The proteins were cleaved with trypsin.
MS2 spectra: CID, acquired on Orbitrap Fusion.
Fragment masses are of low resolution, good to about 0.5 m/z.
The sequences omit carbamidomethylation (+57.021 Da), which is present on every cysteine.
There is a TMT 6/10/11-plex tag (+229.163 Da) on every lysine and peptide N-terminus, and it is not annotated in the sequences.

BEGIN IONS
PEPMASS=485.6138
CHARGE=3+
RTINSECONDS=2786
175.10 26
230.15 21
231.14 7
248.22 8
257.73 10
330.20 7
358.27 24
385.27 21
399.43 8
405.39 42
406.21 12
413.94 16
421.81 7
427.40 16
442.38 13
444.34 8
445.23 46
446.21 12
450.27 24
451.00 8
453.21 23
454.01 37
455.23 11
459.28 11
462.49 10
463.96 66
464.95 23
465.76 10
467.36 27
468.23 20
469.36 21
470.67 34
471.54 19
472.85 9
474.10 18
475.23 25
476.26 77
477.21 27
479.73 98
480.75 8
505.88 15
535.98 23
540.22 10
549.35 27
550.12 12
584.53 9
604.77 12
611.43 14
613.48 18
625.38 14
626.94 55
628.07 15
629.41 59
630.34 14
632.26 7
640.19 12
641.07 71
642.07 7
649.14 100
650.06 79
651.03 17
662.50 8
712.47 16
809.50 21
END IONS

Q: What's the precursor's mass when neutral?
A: 1453.820 Da. Working: subtract the proton mass 1.00728 from the m/z, then multiply by 3.

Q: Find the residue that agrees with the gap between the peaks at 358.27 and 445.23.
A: Here the gap is 86.96, a match for serine (S) with its residue mass of 87.03.

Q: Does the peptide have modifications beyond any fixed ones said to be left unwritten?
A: No, none.

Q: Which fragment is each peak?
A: y1 +R at 175.10, y3 +PI at 385.27, y7++ at 413.94, y9++ +PS at 505.88, y10++ +S at 549.35, b1 +Q at 358.27, b2 +S at 445.23, b4 +PS at 629.41, b8++ at 535.98, b9++ +P at 584.53, b10++ +I at 641.07, a1 at 330.20, prec-H2O+++ at 479.73, b2 13C at 446.21, b4 13C at 630.34

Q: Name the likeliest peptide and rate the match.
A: QSPSPSTRPIR (prob. 99%)